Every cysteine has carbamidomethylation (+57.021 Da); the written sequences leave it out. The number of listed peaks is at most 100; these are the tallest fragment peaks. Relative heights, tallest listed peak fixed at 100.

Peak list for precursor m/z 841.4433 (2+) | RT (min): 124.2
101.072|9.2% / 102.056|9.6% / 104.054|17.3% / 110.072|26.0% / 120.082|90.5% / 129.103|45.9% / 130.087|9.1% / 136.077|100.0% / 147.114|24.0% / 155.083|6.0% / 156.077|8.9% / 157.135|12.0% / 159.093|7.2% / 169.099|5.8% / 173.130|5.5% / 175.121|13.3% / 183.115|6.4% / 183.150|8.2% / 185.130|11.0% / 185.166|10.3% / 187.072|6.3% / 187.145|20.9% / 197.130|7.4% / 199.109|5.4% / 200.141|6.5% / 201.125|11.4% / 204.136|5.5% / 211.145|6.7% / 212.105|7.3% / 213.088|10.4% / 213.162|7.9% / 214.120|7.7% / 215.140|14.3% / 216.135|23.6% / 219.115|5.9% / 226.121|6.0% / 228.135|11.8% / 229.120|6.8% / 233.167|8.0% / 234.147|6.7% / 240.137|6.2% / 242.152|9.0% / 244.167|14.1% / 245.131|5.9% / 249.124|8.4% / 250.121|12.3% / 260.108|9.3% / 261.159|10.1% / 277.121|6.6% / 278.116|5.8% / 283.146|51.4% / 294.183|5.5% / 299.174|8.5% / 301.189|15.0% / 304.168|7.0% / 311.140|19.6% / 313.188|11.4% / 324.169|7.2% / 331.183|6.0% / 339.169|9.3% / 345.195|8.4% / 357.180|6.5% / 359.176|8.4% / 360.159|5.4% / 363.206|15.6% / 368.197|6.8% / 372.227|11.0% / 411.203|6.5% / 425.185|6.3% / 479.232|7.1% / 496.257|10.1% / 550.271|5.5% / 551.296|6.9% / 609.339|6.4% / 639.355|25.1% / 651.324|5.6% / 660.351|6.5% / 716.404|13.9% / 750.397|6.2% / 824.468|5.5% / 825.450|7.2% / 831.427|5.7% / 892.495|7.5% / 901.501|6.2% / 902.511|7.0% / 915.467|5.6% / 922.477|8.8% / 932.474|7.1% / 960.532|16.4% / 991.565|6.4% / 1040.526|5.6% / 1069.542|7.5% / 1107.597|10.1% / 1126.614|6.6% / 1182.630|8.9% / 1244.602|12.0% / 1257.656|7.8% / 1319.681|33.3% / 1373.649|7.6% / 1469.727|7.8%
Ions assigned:
175.12 → y1+ +R
750.40 → y6+
960.53 → y8+ +PI
1107.60 → y9+ +F
1319.68 → y11+ +PD
660.35 → y11++
216.14 → b2+ +SK
363.21 → b3+ +F
932.47 → b8+
199.11 → b2-NH3+
345.20 → b3-H2O+
915.47 → b8-NH3+
360.16 → FPD internal
120.08 → imm. F
Proposed peptide: SKFPDFPISNFINR
Estimated confidence: 90%
Modifications: none; Error: +5.7 ppm; Intensity explained: 21%; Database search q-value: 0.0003; Observed mass: 1680.872 Da; Residues whose order the peaks leave open: S1-K2, P4-D5, P7-I8, S9-N13

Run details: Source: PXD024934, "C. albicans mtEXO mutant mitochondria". organism=Candida albicans. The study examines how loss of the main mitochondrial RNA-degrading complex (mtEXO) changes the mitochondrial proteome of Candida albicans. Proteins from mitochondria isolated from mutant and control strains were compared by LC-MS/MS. Sample details: material: isolated mitochondria; extract: FASP trypsin digest. Proteolysis: trypsin. Acquired on LTQ Orbitrap Elite with HCD.